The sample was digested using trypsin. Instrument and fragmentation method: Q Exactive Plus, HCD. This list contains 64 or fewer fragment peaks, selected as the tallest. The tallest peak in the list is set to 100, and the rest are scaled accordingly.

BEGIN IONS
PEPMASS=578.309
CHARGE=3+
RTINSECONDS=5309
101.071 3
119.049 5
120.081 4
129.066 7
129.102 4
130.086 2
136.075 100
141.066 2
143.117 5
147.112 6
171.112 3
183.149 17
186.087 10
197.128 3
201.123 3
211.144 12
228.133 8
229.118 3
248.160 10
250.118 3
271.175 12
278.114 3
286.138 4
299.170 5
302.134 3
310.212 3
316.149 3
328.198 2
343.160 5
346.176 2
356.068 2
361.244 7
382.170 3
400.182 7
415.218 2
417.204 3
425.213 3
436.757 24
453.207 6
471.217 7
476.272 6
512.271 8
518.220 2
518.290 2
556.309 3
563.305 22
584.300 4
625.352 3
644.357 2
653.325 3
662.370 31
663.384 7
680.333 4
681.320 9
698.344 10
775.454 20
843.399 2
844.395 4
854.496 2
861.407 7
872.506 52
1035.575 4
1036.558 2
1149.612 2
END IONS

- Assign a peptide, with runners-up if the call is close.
  AGGLGDLNYPLVSDLTK (very strong, 99%)

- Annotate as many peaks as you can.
  147.11 (y1); 248.16 (y2); 361.24 (y3); 476.27 (y4); 563.31 (y5); 662.37 (y6); 775.45 (y7); 872.51 (y8); 436.76 (y8^2+); 1035.58 (y9); 518.29 (y9^2+); 1149.61 (y10); 129.07 (b2); 186.09 (b3); 299.17 (b4); 471.22 (b6); 584.30 (b7); 698.34 (b8); 861.41 (b9); 129.10 (y1-18); 130.09 (y1-17); 644.36 (y6-18); 854.50 (y8-18); 453.21 (b6-18); 680.33 (b8-18); 681.32 (b8-17); 843.40 (b9-18); 101.07 (a2); 271.18 (a4); 556.31 (a7); 143.12 (int GL-28); 171.11 (int GL); 183.15 (int PL-28); 201.12 (int DL-28); 211.14 (int PL); 228.13 (int LN); 229.12 (int DL); 250.12 (int NY-28); 278.11 (int NY); 286.14 (int LGD); 302.13 (int VSD); 310.21 (int PLV); 316.15 (int SDL); 343.16 (int DLN); 400.18 (int GDLN); 415.22 (int LVSD); 512.27 (int PLVSD); 625.35 (int PLVSDL); 136.08 (Y immonium)

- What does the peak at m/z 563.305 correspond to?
  m/z: 563.305 | Ion: y5 | Description: the last 5 residues (SDLTK), charge 1+